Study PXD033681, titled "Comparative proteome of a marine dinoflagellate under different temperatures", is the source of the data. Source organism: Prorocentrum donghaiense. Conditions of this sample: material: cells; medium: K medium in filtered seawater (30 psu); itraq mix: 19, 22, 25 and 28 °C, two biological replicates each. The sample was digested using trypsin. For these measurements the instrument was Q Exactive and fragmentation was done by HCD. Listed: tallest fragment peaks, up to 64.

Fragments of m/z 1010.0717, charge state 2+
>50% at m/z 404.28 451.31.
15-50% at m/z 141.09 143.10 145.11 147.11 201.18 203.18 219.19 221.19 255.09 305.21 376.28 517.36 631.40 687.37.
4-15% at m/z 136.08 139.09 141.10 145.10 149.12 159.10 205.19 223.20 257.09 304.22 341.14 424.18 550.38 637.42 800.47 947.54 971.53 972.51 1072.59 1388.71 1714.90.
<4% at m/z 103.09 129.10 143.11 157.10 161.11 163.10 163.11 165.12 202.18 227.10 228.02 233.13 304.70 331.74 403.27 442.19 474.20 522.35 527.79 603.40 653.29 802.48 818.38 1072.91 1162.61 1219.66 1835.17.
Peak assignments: y1 = 451.31 | y2 = 550.38 | y3 = 637.42 | y4 = 800.47 | y5 = 947.54 | y9 = 1388.71 | b1 = 404.28 | b2 = 517.36 | b3 = 631.40 | b6 = 971.53 | b7 = 1072.59 | b8 = 1219.66 | a1 = 376.28 | a3 = 603.40 | int(PE) = 227.10 | int(NPE) = 341.14 | imm Y = 136.08
ID: [iTRAQ8plex]-VINPENTFYSVK[iTRAQ8plex] (confidence 0.99)
Mods: an iTRAQ 8-plex tag on the N-terminus and an iTRAQ 8-plex tag on K12 | Elemental formula: C79[13C]14H147N21[15N]2O26 | Mass error: -0.5 ppm | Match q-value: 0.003 | Cleavage: one end was not made by the enzyme